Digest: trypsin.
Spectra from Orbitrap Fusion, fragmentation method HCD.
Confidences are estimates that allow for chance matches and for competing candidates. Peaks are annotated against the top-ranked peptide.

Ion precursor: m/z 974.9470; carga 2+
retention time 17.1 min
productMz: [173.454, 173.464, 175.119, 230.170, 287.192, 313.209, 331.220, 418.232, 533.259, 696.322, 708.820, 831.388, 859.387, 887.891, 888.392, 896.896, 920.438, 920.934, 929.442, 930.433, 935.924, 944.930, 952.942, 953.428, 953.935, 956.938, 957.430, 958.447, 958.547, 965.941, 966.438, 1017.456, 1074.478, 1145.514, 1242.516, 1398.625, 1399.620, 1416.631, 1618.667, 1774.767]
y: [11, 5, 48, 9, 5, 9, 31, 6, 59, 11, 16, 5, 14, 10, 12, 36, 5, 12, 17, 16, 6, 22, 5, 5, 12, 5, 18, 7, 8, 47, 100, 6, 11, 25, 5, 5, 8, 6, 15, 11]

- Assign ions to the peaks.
  175.119 y1+ | 331.220 y2+ | 1416.631 y12+ | 708.820 y12++ | 287.192 b1+ | 418.232 b2+ | 533.259 b3+ | 696.322 b4+ | 859.387 b5+ | 1017.456 b7+ | 1074.478 b8+ | 1145.514 b9+ | 1618.667 b13+ | 1774.767 b14+ | 887.891 b14++ | 313.209 y2-H2O+ | 1398.625 y12-H2O+ | 831.388 a5+ | 965.941 prec-H2O++ | 966.438 prec-NH3++ | 230.170 intact tag | 888.392 b14++ M+1 | 1399.620 y12-H2O+ M+1

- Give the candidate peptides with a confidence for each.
  1. [+229.1629]-GMDYYASGAPC[+57.0215]TDRR (confidence 99%)

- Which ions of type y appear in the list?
  y1, y2 and y12.

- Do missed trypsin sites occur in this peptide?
  Cleavage was missed after R14, for a total of 1.

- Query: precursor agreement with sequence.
  Calculation gives m/z 974.9458, hence an error of +1.2 ppm.

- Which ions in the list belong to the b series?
  b1, b2, b3, b4, b5, b7, b8, b9, b13 and b14.